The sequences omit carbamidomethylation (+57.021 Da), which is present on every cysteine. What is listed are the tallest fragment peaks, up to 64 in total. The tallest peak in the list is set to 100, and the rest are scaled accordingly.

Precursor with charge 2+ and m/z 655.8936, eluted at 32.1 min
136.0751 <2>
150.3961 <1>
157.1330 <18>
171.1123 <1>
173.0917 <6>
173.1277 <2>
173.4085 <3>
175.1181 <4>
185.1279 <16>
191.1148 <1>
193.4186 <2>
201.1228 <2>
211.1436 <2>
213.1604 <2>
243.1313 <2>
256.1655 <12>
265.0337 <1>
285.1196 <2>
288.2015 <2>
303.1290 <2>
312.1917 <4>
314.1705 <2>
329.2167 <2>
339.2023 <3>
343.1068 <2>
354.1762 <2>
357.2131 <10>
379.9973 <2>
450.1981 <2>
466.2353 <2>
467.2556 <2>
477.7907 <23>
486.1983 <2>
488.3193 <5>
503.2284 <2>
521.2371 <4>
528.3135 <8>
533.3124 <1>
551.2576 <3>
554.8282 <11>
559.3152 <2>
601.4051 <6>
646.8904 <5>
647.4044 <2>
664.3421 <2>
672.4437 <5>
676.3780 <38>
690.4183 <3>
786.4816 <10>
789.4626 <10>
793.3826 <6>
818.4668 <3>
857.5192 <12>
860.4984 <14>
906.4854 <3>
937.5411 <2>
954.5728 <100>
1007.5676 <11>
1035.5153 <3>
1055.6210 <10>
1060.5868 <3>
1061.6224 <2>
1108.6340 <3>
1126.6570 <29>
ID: AIATPANAITVLR 99%
Chemical formula: C58H103N17O17
Calculated mass: 1309.7718 Da
Bonds covered: 10 of 12
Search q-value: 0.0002
Source protein: Putative CDP-diacylglycerol--glycerol-3-phosphate 3-phosphatidyl-transferase 2 (pgsA2, A0A0D8FWR8)
Specificity: one end was not made by the enzyme
Labelled peaks: 954.5728 y9 | 1126.6570 y11 | 477.7907 y9++ | 157.1330 a2 | 185.1279 b2 | 857.5192 y8 | 256.1655 b3 | 554.8282 y11-H2O++ | 1055.6210 y10 | 357.2131 b4 | 786.4816 y7 | 528.3135 y10++ | 173.0917 internal-AT | 601.4051 y5 | 488.3193 y4 | 646.8904 precursor-H2O++ | 672.4437 y6 | 175.1181 y1 | 339.2023 b4-H2O | 937.5411 y9-NH3 | 173.1277 internal-TV-CO | 329.2167 a4 | 354.1762 internal-PANA | 213.1604 internal-VL | 201.1228 internal-TV | 288.2015 y2

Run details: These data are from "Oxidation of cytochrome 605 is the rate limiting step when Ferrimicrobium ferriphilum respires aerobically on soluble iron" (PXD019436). This one is from Ferrimicrobium acidiphilum DSM 19497. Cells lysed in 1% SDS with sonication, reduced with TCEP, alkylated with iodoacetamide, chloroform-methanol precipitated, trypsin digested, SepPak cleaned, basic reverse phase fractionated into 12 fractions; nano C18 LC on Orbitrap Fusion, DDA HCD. Conditions of this sample: strain: DSM 19497; material: cells. Enzymatic digestion was performed using trypsin. Mass spectrometer Orbitrap Fusion, fragmentation HCD.